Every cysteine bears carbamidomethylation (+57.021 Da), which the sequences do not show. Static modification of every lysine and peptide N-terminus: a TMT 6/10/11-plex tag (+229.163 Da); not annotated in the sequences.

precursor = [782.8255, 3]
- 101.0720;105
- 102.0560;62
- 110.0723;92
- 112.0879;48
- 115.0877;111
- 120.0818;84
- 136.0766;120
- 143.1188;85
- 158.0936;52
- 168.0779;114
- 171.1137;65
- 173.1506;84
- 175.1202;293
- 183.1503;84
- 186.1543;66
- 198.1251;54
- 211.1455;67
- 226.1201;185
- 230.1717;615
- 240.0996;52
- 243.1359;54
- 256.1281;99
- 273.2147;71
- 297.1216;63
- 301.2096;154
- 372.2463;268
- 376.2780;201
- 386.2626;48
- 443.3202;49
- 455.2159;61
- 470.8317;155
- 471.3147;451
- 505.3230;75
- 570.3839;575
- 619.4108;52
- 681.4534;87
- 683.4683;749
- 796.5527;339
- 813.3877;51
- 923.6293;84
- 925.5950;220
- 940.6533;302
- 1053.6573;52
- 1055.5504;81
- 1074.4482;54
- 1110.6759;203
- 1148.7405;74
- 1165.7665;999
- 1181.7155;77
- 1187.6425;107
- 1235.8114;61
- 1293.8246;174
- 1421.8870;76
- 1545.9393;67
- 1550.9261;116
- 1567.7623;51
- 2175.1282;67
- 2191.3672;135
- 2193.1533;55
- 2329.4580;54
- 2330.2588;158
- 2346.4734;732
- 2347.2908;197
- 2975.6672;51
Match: AAVVLIEQGAPQPIVVKR, probability 0.99
Modifications: only the fixed ones
Calculated mass: 2345.4564 Da
Precursor error: -0.7 ppm
Share of listed intensity explained: 75%
Backbone bonds with an ion: 12 of 17
From protein: DUF1488 domain-containing protein (H16_A1365, Q0KBX0)
Residues: 64-81
Species: Cupriavidus necator
Interpreted peaks:
ion	m/z
y1	175.1202
y6	940.6533
y6++	470.8317
y8	1165.7665
y10	1293.8246
y11	1421.8870
y12	1550.9261
b1	301.2096
b2	372.2463
b3	471.3147
b4	570.3839
b5	683.4683
b6	796.5527
b7	925.5950
b8	1053.6573
b9	1110.6759
b10	1181.7155
y1-NH3	158.0936
y6-NH3	923.6293
y8-NH3	1148.7405
a1	273.2147
a3	443.3202
p	2346.4734
int. AV-CO	143.1188
int. AV	171.1137
int. PI-CO	183.1503
int. PQ-CO	198.1251
int. PI	211.1455
int. PQ	226.1201
int. IE	243.1359
Imm-Q	101.0720
Imm-E	102.0560
Imm-R-NH3	112.0879
cleaved tag	230.1717

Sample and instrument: The analysed material came from Cupriavidus necator H16. The sample: strain: H16; material: cells. Enzyme: trypsin. Tandem mass spectra were obtained on Q Exactive. Multiply charged fragments may be listed at their singly charged m/z, since the data were charge-deconvoluted.